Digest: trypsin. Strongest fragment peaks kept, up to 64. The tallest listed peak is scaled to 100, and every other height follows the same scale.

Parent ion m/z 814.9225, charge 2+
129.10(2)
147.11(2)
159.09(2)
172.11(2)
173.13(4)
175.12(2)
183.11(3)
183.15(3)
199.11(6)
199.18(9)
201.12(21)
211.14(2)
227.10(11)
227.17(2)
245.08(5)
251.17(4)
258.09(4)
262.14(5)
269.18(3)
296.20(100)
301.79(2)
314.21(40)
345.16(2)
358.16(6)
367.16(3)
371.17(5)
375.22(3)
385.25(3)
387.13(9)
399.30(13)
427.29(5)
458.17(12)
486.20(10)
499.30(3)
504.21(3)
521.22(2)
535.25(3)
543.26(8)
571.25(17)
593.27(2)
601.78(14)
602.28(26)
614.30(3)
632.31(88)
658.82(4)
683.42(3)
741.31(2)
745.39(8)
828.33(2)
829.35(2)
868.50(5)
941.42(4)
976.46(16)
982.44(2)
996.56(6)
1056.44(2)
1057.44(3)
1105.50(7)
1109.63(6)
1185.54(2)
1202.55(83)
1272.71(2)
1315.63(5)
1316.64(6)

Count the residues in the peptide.
14 residues.

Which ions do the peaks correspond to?
ion	m/z
y1+ +K	147.11
y2+ +D	262.14
y3+ +I	375.22
y4+ +C[Carbamidomethyl]	535.25
y5+ +P	632.31
y6+ +L	745.39
y8+ +C[Carbamidomethyl]A	976.46
y9+ +E	1105.50
y10+ +P	1202.55
y10++	601.78
y11+ +I	1315.63
b2+ +IS	201.12
b3+ +I	314.21
b4+ +I	427.29
y1-H2O+	129.10
y5-H2O+	614.30
y10-NH3++	593.27
b2-H2O+	183.11
b3-H2O+	296.20
a2+	173.13
a4+	399.30
IP-CO internal	183.15
PE-CO internal	199.11
II-CO internal	199.18
IP internal	211.14
PE internal	227.10
II internal	227.17
PC[Carbamidomethyl] internal	258.09
C[Carbamidomethyl]AL internal	345.16
LPC[Carbamidomethyl] internal	371.17
PEC[Carbamidomethyl] internal	387.13
PEC[Carbamidomethyl]A internal	458.17
PC[Carbamidomethyl]ID internal	486.20
PEC[Carbamidomethyl]AL internal	571.25
y11+ isotope	1316.64

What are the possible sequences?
{"ISIIPEC[Carbamidomethyl]ALPC[Carbamidomethyl]IDK": "99%"}

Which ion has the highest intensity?
The peak at m/z 296.20 is assigned to b3-H2O+, which represents the first 3 residues (ISI), charge 1+ after loss of water.

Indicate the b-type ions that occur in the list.
b2, b3 and b4.